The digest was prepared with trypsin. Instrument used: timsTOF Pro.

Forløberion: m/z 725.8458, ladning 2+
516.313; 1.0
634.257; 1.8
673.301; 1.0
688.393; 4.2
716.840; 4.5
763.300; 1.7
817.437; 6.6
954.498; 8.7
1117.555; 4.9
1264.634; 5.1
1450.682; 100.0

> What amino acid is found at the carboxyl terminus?
R, that is, arginine.

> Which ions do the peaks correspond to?
516.31 y_4 | 688.39 y_6 +AT | 817.44 y_7 +E | 954.50 y_8 +H | 1117.56 y_9 +Y | 1264.63 y_10 +F | 634.26 b_5 | 763.30 b_6 +E | 716.84 precursor-H2O^2+ | 1450.68 precursor

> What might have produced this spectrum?
GEFYHEATVLER
Match confidence: very high

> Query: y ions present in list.
y4, y6, y7, y8, y9 and y10.

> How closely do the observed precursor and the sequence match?
Calculation gives m/z 725.8517, hence an error of -8.1 ppm.

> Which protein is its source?
NADH dehydrogenase [ubiquinone] flavoprotein 1, mitochondrial (PDIGIT_LOCUS3753, A0A9W4XJF3), residues 183 to 194.